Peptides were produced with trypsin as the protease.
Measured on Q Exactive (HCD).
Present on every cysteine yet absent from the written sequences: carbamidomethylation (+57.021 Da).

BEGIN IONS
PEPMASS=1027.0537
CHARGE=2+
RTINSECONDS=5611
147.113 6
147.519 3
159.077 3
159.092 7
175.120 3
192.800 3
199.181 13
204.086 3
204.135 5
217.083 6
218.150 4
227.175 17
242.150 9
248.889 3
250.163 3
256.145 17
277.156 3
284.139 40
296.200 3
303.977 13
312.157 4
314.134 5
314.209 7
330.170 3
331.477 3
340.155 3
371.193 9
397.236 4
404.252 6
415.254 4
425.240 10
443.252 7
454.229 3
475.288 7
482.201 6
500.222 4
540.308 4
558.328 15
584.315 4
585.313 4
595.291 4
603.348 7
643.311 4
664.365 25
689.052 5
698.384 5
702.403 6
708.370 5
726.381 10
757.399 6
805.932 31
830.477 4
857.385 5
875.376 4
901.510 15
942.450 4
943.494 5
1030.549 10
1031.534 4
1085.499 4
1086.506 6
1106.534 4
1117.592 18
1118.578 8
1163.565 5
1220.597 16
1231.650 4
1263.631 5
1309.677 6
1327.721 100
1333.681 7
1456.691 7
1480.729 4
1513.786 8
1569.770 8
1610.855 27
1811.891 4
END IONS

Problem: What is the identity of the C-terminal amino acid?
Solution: It is lysine (K).

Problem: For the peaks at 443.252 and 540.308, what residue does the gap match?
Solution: Spacing 97.056 -> proline (P), residue mass 97.053.

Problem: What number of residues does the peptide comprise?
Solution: A total of 19 residues.

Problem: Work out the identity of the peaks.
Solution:
1327.721  y13
284.139  int PW
805.932  y15^2
1610.855  y15
664.365  y13^2
1117.592  y11
256.145  int PW-CO
227.175  b2
901.510  y9
199.181  a2
726.381  b6
1030.549  y10
425.240  b4-H2O
1513.786  y14
475.288  y5
443.252  b4
159.092  W immonium
1333.681  b12-H2O
603.348  y6
314.209  b3
217.083  int SE
147.113  y1
757.399  y14^2
404.252  y4
702.403  y7
708.370  b6-H2O
314.134  int SEP
698.384  a6
830.477  y8
540.308  b5
218.150  y2
415.254  a4
296.200  b3-H2O
159.077  int AS

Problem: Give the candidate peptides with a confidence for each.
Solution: LLSEPWPLSEAQVQASVAK
Certainty: near certain, 99%

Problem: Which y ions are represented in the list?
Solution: y1, y2, y4, y5, y6, y7, y8, y9, y10, y11, y13, y14 and y15.